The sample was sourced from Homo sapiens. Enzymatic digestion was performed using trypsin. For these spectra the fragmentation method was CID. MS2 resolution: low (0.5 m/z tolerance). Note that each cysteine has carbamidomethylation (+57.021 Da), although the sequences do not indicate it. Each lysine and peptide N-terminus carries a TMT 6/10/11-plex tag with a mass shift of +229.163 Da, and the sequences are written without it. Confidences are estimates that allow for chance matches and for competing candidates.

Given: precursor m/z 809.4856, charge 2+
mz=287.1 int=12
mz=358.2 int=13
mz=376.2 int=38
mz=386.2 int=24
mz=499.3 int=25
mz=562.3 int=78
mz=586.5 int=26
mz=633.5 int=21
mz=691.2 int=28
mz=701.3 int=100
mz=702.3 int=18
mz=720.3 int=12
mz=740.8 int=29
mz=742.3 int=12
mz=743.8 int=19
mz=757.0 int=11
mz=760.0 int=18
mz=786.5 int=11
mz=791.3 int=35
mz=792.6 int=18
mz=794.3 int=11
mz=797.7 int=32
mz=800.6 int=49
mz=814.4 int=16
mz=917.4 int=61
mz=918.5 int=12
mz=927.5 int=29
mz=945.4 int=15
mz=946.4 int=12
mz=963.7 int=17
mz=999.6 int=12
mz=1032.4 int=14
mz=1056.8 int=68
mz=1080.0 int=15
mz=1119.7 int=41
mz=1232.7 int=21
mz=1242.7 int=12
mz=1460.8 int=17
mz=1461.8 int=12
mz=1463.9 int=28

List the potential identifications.
GVISDILEWK
Confidence: 0.99
Competing matches: none in contention

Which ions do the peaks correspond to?
  287.1 b1
  358.2 a2 or y1-H2O
  376.2 y1
  386.2 b2
  499.3 b3
  562.3 y2
  586.5 b4
  691.2 y3
  701.3 b5
  702.3 b5 isotope
  786.5 y4-H2O or a6
  800.6 precursor-H2O 2+
  814.4 b6
  917.4 y5
  918.5 y5 isotope
  927.5 b7
  1032.4 y6
  1056.8 b8
  1119.7 y7
  1232.7 y8
  1242.7 b9

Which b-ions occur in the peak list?
b1, b2, b3, b4, b5, b6, b7, b8 and b9.